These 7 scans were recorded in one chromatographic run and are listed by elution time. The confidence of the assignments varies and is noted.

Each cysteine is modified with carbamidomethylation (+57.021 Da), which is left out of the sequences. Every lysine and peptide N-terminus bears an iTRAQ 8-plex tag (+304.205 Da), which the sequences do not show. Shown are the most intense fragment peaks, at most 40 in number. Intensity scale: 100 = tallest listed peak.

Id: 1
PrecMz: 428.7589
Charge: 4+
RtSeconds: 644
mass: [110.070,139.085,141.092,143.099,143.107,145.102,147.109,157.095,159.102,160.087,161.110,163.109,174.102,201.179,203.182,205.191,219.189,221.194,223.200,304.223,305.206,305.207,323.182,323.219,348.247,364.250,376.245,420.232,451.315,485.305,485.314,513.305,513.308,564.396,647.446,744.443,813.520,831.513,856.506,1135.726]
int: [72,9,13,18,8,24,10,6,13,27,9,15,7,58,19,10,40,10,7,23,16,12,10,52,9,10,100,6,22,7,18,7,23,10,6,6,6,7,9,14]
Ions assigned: y1+ at 451.315, y2+ at 564.396, b1+ at 376.245
Rank 1: AVATNRGSSLK
Chance of being right: 35%
Runners-up: nothing close

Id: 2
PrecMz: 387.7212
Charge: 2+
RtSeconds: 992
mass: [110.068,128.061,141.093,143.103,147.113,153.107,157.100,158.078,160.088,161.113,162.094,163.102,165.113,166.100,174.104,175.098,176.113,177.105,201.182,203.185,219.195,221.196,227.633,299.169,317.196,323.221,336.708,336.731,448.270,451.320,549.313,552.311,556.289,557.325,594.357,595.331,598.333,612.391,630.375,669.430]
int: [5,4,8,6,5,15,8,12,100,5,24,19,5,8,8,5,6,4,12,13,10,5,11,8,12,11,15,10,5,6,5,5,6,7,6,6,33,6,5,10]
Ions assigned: no assignments
Rank 1: no reliable match

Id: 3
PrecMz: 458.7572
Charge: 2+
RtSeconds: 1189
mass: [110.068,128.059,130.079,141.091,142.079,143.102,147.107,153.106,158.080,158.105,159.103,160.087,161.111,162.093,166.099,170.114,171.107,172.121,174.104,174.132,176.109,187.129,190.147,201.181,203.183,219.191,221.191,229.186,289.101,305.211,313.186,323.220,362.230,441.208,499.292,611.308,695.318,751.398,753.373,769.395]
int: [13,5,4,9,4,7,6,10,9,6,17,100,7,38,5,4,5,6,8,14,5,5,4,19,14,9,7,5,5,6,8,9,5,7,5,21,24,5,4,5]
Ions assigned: no assignments
Rank 1: unassigned

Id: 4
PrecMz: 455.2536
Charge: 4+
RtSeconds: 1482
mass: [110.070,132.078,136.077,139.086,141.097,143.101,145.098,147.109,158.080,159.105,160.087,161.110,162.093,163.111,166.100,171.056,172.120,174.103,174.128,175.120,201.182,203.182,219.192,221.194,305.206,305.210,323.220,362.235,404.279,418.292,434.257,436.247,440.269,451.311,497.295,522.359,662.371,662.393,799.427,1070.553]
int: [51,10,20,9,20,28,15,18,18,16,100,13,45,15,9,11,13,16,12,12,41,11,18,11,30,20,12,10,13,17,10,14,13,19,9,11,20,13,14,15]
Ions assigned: no assignments
Rank 1: unknown

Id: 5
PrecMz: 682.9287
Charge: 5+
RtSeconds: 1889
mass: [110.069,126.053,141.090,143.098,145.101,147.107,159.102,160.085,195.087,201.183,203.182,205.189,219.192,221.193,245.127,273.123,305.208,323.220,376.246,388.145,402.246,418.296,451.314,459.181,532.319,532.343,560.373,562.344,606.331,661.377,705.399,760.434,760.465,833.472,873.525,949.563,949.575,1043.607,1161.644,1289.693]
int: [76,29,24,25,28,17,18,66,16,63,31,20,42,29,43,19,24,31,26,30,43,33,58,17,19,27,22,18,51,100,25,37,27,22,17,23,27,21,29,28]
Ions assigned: no assignments
Rank 1: unassigned

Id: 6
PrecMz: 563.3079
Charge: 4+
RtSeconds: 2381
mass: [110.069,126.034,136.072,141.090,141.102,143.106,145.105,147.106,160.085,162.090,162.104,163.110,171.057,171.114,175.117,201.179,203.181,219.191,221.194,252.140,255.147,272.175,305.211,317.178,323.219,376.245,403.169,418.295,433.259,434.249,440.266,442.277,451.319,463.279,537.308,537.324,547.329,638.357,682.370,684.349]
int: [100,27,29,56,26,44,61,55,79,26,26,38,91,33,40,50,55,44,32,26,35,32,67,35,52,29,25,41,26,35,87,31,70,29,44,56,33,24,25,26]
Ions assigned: no assignments
Rank 1: none found

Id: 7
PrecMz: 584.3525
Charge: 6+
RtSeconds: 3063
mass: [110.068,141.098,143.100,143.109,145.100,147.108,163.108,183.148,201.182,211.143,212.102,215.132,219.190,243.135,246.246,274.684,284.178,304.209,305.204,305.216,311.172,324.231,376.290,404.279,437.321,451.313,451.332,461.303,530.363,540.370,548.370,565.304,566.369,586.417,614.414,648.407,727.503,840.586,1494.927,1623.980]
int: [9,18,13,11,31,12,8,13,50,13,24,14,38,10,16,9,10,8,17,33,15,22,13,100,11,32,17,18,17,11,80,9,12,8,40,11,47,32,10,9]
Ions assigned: no assignments
Rank 1: no confident match

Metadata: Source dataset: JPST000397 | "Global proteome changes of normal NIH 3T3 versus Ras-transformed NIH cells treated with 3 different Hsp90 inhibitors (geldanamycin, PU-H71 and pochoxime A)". The specimen is from Mus musculus. Cell pellets after 24 h inhibitor or DMSO treatment; tryptic digestion, iTRAQ 8-plex labelling, peptide fractionation, LC-MS/MS on TripleTOF 5600, quantification with ProteinPilot. Proteins were digested with trypsin. The spectra were recorded on TripleTOF 5600.